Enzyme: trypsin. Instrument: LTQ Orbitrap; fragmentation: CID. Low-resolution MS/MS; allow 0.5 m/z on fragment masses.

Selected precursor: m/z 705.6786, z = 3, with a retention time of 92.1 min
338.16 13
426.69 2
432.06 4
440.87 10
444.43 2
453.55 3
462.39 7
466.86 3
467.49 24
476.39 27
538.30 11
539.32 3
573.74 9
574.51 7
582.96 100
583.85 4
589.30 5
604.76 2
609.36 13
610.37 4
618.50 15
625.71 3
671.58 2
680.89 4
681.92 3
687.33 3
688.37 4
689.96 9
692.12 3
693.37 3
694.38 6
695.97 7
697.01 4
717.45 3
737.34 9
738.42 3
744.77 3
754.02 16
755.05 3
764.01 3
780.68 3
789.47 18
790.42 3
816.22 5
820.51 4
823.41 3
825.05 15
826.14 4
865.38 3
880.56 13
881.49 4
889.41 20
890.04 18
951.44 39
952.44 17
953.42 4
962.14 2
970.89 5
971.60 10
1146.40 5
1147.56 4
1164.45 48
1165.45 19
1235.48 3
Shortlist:
* KM(+15.99)TVIQYAPDSQQAAEYR (confidence 0.99)
Mods: oxidation on M2; Chemical formula: C91H143N25O31S; Calculated mass: 2114.0103 Da; Error: +1.8 ppm; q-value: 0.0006; Order taken from the database: K1-V4, P9-S11, Y17-R18
Assignments: y(2) +YR at 338.16, y(4) +AE at 538.30, y(5) +A at 609.36, y(6) +Q at 737.34, y(7) +Q at 865.38, y(10) +PDS at 1164.45, y(10)(2+) at 582.96, y(11) +A at 1235.48, y(11)(2+) at 618.50, y(13)(2+) +QY at 764.01, y(14)(2+) +I at 820.51, b(5) at 589.30, b(6) +Q at 717.45, b(7) +Y at 880.56, b(7)(2+) at 440.87, b(8) +A at 951.44, b(12)(2+) at 689.96, b(13)(2+) +Q at 754.02, b(14)(2+) +A at 789.47, b(15)(2+) +A at 825.05, b(16)(2+) +E at 889.41, y(3) or b(8)-H2O(2+) at 467.49, b(4) or b(8)(2+) at 476.39, y(4)+i at 539.32, y(5)+i at 610.37, y(6)+i at 738.42, b(7)+i at 881.49, y(10)+i at 1165.45